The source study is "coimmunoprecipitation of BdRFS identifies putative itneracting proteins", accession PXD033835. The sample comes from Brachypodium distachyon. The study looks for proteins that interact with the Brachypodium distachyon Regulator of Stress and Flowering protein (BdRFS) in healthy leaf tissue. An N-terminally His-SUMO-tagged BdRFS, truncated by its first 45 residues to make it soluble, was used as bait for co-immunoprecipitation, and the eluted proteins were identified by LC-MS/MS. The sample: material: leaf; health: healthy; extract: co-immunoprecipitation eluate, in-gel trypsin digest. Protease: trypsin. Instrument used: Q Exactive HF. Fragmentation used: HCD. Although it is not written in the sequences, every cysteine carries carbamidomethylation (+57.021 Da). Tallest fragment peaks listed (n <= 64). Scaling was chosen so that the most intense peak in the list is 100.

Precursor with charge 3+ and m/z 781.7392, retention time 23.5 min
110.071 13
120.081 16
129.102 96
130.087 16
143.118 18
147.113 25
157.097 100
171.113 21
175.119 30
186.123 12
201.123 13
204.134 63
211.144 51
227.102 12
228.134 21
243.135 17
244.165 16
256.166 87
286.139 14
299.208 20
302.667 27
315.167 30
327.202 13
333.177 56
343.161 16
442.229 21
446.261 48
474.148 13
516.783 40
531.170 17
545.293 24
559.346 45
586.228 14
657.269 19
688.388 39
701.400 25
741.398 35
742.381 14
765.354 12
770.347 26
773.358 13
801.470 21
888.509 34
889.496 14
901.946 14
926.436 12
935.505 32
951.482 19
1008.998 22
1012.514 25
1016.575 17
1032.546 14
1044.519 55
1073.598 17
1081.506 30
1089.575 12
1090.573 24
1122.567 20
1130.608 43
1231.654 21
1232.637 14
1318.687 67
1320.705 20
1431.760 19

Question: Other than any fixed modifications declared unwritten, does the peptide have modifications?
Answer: Yes. The peptide carries the following: oxidation on M7.

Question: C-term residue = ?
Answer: Lysine, symbol K.

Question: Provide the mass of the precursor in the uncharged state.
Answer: By the relation M = (m/z − 1.00728) × 3, M is 2342.196 Da.

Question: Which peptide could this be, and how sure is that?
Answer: VGVADVM[Oxidation]SHISTGGGASLELLEGK
Est. probability: 99%
Competing matches: nothing close

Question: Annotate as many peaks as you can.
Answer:
147.11	y1
204.13	y2
333.18	y3
446.26	y4
559.35	y5
688.39	y6
801.47	y7
888.51	y8
1130.61	y12
1231.65	y13
1318.69	y14
1431.76	y15
901.95	y18^2
951.48	y19^2
1009.00	y20^2
1044.52	y21^2
1122.57	y23^2
157.10	b2
256.17	b3
327.20	b4
442.23	b5
130.09	y1-NH3
186.12	y2-H2O
315.17	y3-H2O
1012.51	y21-CH4SO^2
129.10	a2
299.21	a4
143.12	int. VA-CO
171.11	int. VA
201.12	int. IS
228.13	int. GVA
243.14	int. LE
286.14	int. VAD
343.16	int. GVAD
110.07	H immonium

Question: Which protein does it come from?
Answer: Phosphoglycerate kinase (LOC100831948, I1HI25), residues 440 to 463.